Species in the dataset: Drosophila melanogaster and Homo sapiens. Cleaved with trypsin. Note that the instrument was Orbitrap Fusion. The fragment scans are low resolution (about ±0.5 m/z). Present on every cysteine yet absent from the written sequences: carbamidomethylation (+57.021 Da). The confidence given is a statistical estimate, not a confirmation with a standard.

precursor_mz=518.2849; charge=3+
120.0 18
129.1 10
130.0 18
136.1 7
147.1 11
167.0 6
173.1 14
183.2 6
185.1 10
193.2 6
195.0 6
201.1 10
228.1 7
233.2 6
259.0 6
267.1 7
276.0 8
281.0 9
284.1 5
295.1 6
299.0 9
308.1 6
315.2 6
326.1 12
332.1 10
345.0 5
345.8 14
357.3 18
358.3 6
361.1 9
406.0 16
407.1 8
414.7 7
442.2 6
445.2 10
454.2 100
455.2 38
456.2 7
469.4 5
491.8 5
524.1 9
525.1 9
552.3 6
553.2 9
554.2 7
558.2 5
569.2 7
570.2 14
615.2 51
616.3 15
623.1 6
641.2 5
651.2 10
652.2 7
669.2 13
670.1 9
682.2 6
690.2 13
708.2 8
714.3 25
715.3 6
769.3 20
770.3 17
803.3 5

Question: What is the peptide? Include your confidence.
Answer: CTVYTTLVGLLNAK
Estimated confidence: 99%

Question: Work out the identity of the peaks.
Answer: y1-H2O at 129.1 | Y immonium at 136.1 | y1 at 147.1 | y2-NH3 at 201.1 | y6 2+ at 308.1 | y3-NH3 at 315.2 | y3 at 332.1 | b3 at 361.1 | y4 at 445.2 | b4 at 524.1 | y6 at 615.2 | y6 M+1 at 616.3 | y7 at 714.3 | y7 M+1 at 715.3